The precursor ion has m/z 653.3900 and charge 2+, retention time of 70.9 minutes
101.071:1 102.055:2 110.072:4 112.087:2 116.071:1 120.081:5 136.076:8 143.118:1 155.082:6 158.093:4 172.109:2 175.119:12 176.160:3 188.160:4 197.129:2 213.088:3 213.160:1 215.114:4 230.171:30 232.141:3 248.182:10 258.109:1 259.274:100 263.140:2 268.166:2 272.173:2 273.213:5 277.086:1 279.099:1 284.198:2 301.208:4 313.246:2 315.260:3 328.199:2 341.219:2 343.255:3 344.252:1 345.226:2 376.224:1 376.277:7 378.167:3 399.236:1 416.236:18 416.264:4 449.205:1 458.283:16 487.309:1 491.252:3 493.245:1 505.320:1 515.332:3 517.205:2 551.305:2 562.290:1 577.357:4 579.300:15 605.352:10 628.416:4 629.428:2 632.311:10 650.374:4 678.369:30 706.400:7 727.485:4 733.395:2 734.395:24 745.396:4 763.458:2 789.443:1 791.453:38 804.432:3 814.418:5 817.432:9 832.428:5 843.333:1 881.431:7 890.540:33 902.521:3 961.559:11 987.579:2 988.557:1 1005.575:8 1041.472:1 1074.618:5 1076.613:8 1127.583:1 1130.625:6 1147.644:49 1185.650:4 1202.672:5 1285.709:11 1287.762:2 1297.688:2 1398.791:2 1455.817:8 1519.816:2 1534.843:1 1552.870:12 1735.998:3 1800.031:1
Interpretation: [TMT6plex]-ADYVLVAIGR (prob. 99%)
Modified residues: a TMT 6/10/11-plex tag on the N-terminus | Theoretical neutral mass: 1304.7655 Da | Precursor mass error: -0.1 ppm | Matched intensity: 34% | Bonds covered: 9 of 9 | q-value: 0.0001 | Observed mass: 1304.765 Da | Order taken from the database: none
Assignments:
791.45,b5
678.37,b4
230.17,cleaved tag
416.24,b2
579.30,b3
175.12,y1
961.56,b7
1005.58,y9
136.08,imm(Y)
273.21,a1
650.37,a4
215.11,y2-NH3
628.42,y6
158.09,y1-NH3
301.21,b1
727.49,y7
416.26,y4
515.33,y5
232.14,y2
378.17,DYV internal
491.25,DYVL internal
328.20,y3-NH3
284.20,LVA internal
551.31,a3
763.46,a5
345.23,y3
112.09,imm(R-NH3)
341.22,VAIG internal
376.22,YVL internal
988.56,y9-NH3
399.24,y4-NH3

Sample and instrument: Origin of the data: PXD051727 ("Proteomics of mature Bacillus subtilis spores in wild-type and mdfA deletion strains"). The sample under study is from Bacillus subtilis PY79. Sample conditions: strain: PY79; material: mature spores; extract: high pH reversed-phase peptide fraction; fraction: 5. The proteins had been digested by trypsin. Instrument = Orbitrap Fusion.